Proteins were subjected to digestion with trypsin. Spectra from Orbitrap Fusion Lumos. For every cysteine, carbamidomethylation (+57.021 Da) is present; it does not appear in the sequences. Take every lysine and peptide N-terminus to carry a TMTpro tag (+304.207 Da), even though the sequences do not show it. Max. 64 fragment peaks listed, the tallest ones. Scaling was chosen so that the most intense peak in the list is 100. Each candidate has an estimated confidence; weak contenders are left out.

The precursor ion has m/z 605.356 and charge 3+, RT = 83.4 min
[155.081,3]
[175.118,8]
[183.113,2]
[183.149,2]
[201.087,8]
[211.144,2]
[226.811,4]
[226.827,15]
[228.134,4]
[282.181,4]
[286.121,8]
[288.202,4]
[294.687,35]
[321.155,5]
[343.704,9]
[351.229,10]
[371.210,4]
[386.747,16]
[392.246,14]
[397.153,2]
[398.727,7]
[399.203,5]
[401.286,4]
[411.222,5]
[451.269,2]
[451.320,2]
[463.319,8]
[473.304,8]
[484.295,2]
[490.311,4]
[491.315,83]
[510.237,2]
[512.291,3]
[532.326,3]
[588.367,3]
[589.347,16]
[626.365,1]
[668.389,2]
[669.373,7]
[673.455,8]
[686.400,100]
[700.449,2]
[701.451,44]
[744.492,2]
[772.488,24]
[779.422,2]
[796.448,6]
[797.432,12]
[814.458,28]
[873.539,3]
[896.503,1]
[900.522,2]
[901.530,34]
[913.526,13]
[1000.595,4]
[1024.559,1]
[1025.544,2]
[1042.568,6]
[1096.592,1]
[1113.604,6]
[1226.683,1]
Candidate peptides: {"SVPLAEVQPGMLLR": "firm, 99%"}
Molecular formula: C75[13C]7H141N19[15N]2O22S; Calculated monoisotopic mass: 1813.0456 Da; Backbone bonds with an ion: 13 of 13; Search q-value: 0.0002
Marked peaks: 155.08 is internal PG, 175.12 is y1, 183.15 is internal PL-CO, 201.09 is internal AE, 211.14 is internal PL, 228.13 is internal VQ, 282.18 is internal PLA, 286.12 is internal PGM, 288.20 is y2, 343.70 is y6++, 392.25 is b1, 399.20 is internal PGML, 401.29 is y3, 411.22 is internal PLAE, 463.32 is a2, 473.30 is b2-H2O, 491.32 is b2, 512.29 is internal PGMLL, 532.33 is y4, 588.37 is b3, 589.35 is y5, 669.37 is y6-NH3, 673.46 is a4, 686.40 is y6, 701.45 is b4, 744.49 is a5, 772.49 is b5, 797.43 is y7-NH3, 814.46 is y7, 873.54 is a6, 896.50 is y8-NH3, 901.53 is b6, 913.53 is y8, 1000.60 is b7, 1024.56 is y9-H2O, 1025.54 is y9-NH3, 1042.57 is y9, 1113.60 is y10, 1226.68 is y11